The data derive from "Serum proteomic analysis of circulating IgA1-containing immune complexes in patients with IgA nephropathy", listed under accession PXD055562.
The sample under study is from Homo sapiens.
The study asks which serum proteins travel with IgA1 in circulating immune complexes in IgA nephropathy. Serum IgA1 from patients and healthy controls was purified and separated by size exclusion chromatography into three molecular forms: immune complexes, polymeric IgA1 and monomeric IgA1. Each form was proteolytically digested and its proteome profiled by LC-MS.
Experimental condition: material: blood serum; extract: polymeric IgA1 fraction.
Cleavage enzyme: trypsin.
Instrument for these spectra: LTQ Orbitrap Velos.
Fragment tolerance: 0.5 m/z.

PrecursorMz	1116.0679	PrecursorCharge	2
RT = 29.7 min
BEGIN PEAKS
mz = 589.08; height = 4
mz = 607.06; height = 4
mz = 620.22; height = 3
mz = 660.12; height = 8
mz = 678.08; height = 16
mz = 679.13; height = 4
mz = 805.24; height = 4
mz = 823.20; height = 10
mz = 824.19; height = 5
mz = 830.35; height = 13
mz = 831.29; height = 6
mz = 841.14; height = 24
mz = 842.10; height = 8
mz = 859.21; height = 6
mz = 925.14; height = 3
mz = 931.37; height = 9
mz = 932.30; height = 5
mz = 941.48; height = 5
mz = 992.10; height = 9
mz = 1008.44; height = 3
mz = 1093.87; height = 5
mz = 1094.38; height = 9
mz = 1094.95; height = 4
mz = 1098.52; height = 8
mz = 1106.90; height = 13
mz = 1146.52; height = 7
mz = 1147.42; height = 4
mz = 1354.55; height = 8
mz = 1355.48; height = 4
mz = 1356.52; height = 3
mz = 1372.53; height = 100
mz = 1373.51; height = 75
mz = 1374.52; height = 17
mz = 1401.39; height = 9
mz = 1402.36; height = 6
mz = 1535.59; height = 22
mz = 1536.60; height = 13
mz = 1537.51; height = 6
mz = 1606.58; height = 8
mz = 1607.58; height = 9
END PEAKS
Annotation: [(620.22, "y6"), (830.35, "y8 +PL"), (931.37, "y9 +T"), (1146.52, "y11 +SK"), (1372.53, "y13 +PE"), (1535.59, "y14 +Y"), (1606.58, "y15 +A"), (941.48, "y18^2 +CTA"), (992.10, "y19^2 +T"), (859.21, "b8"), (1401.39, "b13"), (1354.55, "y13-18"), (607.06, "b6-18"), (678.08, "b7-18"), (841.14, "b8-18"), (1106.90, "precursor-18^2"), (842.10, "b8-18 M+1"), (932.30, "y9 M+1"), (1147.42, "y11 M+1"), (1373.51, "y13 M+1"), (1402.36, "b13 M+1"), (1536.60, "y14 M+1"), (1607.58, "y15 M+1")]
Sequence: TFTCTAAYPESKTPLTATLSK
Estimated confidence: 0.90
Modified residues: none
Chemical formula: C99H159N23O33S
Explained intensity: 78%
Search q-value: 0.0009
Source protein: Immunoglobulin heavy constant alpha 1 (IGHA1, P01876)
Observed mass: 2230.121 Da